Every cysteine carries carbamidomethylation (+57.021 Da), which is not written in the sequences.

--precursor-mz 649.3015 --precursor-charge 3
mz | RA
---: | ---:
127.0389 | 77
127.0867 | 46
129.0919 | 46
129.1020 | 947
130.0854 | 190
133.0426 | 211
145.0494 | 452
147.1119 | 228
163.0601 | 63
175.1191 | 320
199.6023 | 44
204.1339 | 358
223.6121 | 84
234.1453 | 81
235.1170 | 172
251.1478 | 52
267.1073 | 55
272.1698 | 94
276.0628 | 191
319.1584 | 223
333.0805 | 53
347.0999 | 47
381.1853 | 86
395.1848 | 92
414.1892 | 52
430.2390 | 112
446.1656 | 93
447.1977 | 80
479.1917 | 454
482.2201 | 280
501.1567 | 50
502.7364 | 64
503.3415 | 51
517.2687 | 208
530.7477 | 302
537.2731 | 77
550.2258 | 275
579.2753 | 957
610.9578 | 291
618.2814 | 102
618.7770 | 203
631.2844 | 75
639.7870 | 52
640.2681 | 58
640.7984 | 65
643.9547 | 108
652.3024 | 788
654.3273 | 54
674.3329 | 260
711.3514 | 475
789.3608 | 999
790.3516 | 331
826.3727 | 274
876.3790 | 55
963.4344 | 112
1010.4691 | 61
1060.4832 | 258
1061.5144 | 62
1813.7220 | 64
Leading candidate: DAPRPDHPPHDGHSPASR (0.99)
Modifications: none; Monoisotopic mass: 1944.8939 Da; Error: -5.8 ppm; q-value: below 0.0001; Protein match: pre-mRNA 3' end processing protein WDR33 (Wdr33, Q8K4P0); Position in protein: 1191-1208; Protein's organism: Mus musculus; Residues the ladder does not order: A2-P5, P15-S17
Peak annotations:
- 789.3608: b7
- 579.2753: y11++
- 652.3024: b6
- 711.3514: y7
- 175.1191: y1
- 530.7477: y10++
- 610.9578: y17+++
- 482.2201: y9++
- 826.3727: y8
- 1060.4832: y10
- 319.1584: y6-NH3++
- 517.2687: y5
- 235.1170: internal-HP
- 963.4344: y9
- 430.2390: y4
- 618.2814: b11++
- 395.1848: b7++
- 447.1977: internal-PDHP
- 537.2731: b5
- 654.3273: y6

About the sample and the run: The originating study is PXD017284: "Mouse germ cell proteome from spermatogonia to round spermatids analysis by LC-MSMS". In terms of species, the sample is from Mus musculus. Sample conditions: material: male germ cells; time: round spermatids; fraction: fraction 1. Enzymatic digestion was performed using trypsin. Acquisition details: instrument Q Exactive HF, fragmentation HCD.